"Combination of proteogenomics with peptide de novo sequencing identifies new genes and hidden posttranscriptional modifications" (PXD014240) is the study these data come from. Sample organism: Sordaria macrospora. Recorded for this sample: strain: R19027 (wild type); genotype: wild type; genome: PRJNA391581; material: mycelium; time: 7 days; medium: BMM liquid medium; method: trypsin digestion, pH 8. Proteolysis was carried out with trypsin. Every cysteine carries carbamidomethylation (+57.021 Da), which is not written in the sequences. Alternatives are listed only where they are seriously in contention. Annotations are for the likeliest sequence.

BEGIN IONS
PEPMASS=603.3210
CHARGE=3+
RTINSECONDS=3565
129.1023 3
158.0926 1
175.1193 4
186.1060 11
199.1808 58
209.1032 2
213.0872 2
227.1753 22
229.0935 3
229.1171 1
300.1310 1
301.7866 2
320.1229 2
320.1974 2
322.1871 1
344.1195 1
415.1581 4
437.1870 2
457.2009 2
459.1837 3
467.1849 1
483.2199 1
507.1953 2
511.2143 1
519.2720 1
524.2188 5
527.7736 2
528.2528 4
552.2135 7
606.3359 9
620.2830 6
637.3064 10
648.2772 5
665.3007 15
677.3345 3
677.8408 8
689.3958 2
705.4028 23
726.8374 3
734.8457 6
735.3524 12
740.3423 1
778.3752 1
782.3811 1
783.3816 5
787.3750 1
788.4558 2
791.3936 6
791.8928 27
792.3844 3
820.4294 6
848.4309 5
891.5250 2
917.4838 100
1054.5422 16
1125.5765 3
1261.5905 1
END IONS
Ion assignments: 158.0926 (y1-NH3), 175.1193 (y1), 199.1808 (a2), 209.1032 (AH internal), 213.0872 (PD internal), 227.1753 (b2), 229.0935 (NN internal), 229.1171 (LD internal), 300.1310 (NNA internal), 322.1871 (y2), 344.1195 (DNN internal), 415.1581 (DNNA internal), 437.1870 (NNAH internal), 457.2009 (LDNN internal), 483.2199 (PDVGGG internal), 527.7736 (y10²⁺), 606.3359 (y6), 677.3345 (y13²⁺), 705.4028 (y7), 734.8457 (y14²⁺), 782.3811 (y15-H2O²⁺), 791.3936 (y15²⁺), 820.4294 (y8), 917.4838 (y9), 1054.5422 (y10), 1125.5765 (y11)
Sequence: LLLDNNAHPDVGGGLFR, 99%
Mods: none; Elemental formula: C80H126N24O24; Calculated monoisotopic mass: 1806.9377 Da; Precursor mass error: +1.9 ppm; Explained intensity: 65%; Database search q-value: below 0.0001; Organism: Sordaria macrospora